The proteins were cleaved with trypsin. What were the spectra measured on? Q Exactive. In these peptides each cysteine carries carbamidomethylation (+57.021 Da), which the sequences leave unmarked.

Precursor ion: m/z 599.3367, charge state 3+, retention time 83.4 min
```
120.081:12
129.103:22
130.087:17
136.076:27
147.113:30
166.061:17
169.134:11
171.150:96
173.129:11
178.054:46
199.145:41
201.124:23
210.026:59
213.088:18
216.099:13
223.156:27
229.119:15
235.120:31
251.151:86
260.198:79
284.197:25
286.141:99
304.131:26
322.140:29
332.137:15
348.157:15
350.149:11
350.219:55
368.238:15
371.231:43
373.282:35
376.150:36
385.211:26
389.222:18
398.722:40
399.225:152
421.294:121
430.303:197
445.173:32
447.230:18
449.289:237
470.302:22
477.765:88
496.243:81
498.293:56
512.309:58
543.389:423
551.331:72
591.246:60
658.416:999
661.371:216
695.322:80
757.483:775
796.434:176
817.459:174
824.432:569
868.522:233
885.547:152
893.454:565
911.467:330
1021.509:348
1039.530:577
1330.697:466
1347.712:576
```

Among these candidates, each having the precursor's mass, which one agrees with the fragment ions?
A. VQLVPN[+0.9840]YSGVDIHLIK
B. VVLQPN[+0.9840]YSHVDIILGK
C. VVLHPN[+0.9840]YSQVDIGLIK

Option C, VVLHPN[+0.9840]YSQVDIGLIK. Ion matches (b and y): 3 for A, 7 for B and 15 for C.

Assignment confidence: high
Assignments: 147.113 is y1; 260.198 is y2; 373.282 is y3; 430.303 is y4; 543.389 is y5; 658.416 is y6; 757.483 is y7; 885.547 is y8; 1347.712 is y12; 199.145 is b2; 449.289 is b4; 661.371 is b6; 824.432 is b7; 911.467 is b8; 1039.530 is b9; 129.103 is y1-H2O; 130.087 is y1-NH3; 868.522 is y8-NH3; 1330.697 is y12-NH3; 893.454 is b8-H2O; 447.230 is b8-H2O^2; 1021.509 is b9-H2O; 171.150 is a2; 421.294 is a4; 796.434 is a7; 201.124 is int(DI-CO); 213.088 is int(PN[+0.9840]); 216.099 is int(SQ); 223.156 is int(LH-CO); 229.119 is int(DI); 235.120 is int(HP); 251.151 is int(LH); 284.197 is int(IGL); 286.141 is int(DIG); 350.149 is int(HPN[+0.9840]); 350.219 is int(VLH); 376.150 is int(PN[+0.9840]Y); 385.211 is int(VDIG); 399.225 is int(DIGL); 591.246 is int(PN[+0.9840]YSQ); 136.076 is Imm-Y